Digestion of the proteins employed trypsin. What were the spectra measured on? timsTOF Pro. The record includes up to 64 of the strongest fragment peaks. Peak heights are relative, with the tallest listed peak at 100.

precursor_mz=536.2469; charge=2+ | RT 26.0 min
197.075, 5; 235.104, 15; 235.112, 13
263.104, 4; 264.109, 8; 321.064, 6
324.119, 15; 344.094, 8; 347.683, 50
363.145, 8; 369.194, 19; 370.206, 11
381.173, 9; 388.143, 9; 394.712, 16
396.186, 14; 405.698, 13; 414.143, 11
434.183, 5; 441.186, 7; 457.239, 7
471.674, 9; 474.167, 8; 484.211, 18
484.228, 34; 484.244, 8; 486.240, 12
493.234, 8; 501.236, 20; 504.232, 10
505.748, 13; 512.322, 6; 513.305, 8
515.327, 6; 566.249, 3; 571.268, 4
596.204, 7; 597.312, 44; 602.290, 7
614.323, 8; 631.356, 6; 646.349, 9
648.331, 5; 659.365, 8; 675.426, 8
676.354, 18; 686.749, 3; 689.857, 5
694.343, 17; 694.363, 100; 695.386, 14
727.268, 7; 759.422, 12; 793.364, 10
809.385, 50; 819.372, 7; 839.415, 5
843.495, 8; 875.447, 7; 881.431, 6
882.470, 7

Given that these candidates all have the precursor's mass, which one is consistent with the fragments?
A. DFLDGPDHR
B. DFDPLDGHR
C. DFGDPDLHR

Choice B, DFDPLDGHR. Matched b and y ions: 2 for A, 7 for B and 2 for C.

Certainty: 0.99
Annotation: 235.10 -> a2+, 263.10 -> b2+, 347.68 -> y6++, 369.19 -> y3+, 396.19 -> y7-H2O++, 484.23 -> y4+, 597.31 -> y5+, 676.35 -> y6-H2O+, 694.36 -> y6+, 809.39 -> y7+